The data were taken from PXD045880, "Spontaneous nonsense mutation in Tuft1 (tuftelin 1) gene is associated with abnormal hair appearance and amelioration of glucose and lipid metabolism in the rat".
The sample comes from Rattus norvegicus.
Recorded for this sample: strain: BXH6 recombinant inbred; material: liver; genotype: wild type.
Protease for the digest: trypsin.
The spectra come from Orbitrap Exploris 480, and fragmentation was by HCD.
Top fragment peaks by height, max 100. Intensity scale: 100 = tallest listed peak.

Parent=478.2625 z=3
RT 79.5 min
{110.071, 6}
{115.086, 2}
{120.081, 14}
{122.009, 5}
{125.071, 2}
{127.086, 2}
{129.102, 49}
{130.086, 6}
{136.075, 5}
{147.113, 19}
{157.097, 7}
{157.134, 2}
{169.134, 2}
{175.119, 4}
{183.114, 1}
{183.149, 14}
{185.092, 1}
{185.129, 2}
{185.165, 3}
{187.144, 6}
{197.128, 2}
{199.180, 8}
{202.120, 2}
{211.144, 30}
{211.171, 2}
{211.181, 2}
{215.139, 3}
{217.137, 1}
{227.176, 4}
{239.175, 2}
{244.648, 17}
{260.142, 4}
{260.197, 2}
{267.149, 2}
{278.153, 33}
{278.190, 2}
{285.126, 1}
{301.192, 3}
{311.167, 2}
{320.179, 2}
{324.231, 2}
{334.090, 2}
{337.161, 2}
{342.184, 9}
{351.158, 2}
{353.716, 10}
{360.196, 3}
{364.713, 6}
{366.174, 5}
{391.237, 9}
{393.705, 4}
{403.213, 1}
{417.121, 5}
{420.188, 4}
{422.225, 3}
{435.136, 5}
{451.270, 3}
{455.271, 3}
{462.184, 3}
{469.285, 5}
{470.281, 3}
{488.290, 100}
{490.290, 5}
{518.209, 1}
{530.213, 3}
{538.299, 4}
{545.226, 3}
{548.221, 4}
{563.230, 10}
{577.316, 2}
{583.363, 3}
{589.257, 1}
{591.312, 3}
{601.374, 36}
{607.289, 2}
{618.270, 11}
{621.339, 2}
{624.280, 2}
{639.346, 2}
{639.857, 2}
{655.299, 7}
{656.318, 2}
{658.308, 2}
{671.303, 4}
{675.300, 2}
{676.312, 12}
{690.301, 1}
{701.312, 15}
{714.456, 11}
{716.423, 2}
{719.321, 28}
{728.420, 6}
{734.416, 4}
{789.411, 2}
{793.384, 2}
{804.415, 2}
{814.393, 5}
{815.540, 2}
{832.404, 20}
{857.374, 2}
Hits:
  GVKPSC(+45.99)TIIPLMK (confident)
Modified residues: methylthio (MMTS) blocking on C6
Elemental formula: C63H113N15O16S3
Theoretical neutral mass: 1431.7652 Da
Precursor mass error: +0.3 ppm
Intensity explained: 69%
Protein match: Fatty acid synthase (Fasn, P12785)
Organism: Rattus norvegicus
Neutral mass: 1431.766 Da
Residues the ladder does not order: G1-V2, K3-C6
Ions assigned: 129.10 -> a2 | 130.09 -> y1-NH3 | 147.11 -> y1 | 157.10 -> b2 | 183.11 -> b4-NH3++ | 183.15 -> int(IP-CO) | 185.09 -> int(PS) | 187.14 -> int(TI-CO) | 197.13 -> int(TI-H2O) | 199.18 -> int(II-CO) | 211.14 -> int(IP) | 215.14 -> int(TI) | 227.18 -> int(II) | 244.65 -> y4++ | 260.14 -> y2-H2O | 278.15 -> y2 | 301.19 -> y5++ | 334.09 -> int(PSC(+45.99)) | 342.18 -> int(PLM) | 351.16 -> b7-H2O++ | 391.24 -> y3 | 435.14 -> int(PSC(+45.99)T) | 451.27 -> b5-H2O | 455.27 -> int(IPLM) | 462.18 -> int(KPSC(+45.99)) | 470.28 -> y4-H2O | 488.29 -> y4 | 548.22 -> int(PSC(+45.99)TI) | 601.37 -> y5 | 618.27 -> b6 | 701.31 -> b7-H2O | 714.46 -> y6 | 719.32 -> b7 | 804.42 -> a8 | 814.39 -> b8-H2O | 832.40 -> b8